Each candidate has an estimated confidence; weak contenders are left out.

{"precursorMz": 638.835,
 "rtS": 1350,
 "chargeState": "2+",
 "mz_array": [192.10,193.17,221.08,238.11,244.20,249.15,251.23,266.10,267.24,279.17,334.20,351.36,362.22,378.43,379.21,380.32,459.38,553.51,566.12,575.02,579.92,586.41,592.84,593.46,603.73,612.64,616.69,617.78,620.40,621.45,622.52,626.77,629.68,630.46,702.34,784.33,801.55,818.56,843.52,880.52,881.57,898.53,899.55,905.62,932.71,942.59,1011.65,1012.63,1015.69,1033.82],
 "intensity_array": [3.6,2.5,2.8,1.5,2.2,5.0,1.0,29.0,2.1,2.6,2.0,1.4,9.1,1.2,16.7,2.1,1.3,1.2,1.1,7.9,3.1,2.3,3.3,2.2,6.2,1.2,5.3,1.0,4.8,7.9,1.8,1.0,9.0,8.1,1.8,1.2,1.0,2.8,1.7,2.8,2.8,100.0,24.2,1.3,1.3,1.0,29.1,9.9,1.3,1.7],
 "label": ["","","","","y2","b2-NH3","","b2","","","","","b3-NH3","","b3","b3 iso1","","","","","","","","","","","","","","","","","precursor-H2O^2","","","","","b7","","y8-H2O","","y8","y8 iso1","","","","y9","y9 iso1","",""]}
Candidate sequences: {"AH[Carbamidomethyl]LPVNENTPK": 0.50, "[Carbamidomethyl]-AHLPVNENTPK": 0.20, "anything else": 0.30}
Precursor neutral mass: 1275.655 Da

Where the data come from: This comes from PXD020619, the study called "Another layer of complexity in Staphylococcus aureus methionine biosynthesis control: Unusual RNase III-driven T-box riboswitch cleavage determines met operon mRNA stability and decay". Material from Staphylococcus aureus subsp. aureus str. Newman was analysed. The protease used was trypsin. The experiment used CID for fragmentation. MS2 resolution: low (0.5 m/z tolerance).